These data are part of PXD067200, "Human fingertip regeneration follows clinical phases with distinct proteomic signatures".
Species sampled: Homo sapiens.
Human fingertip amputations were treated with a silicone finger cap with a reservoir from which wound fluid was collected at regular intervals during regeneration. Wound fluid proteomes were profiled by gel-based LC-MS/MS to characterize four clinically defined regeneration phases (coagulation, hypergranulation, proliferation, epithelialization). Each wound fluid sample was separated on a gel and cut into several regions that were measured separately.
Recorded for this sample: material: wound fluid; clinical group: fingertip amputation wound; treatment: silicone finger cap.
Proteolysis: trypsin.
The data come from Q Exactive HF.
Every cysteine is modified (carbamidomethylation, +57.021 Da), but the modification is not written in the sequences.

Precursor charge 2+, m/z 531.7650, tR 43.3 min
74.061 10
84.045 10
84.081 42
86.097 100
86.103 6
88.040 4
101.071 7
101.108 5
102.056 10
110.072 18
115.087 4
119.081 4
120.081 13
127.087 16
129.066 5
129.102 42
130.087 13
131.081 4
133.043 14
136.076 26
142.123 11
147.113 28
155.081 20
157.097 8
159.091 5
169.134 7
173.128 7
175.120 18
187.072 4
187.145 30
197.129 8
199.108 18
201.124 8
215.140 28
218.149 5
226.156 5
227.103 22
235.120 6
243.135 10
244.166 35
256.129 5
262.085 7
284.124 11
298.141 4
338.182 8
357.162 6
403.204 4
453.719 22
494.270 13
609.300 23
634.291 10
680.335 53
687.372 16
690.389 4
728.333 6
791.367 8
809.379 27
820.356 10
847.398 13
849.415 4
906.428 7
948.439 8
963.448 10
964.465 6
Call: VGPEADK[+27.9949]YR
P(correct): 0.90
Mods: formylation on K7
Molecular formula: C46H71N13O16
Theoretical neutral mass: 1061.5142 Da
Precursor error: +1.2 ppm
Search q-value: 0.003
Stretches of unproven order: none
Identified fragments: y5 (680.335), a2 (129.102), y6 (809.379), Imm-Y (136.076), y4 (609.300), y7(2+) (453.719), y1 (175.120), y3 (494.270), int(GPE) (284.124), Imm-E-H2O (84.045), y8 (963.448), Imm-E (102.056), y6-H2O (791.367), y2 (338.182), b2 (157.097), y7 (906.428), a3 (226.156), Imm-D (88.040), int(PEA) (298.141)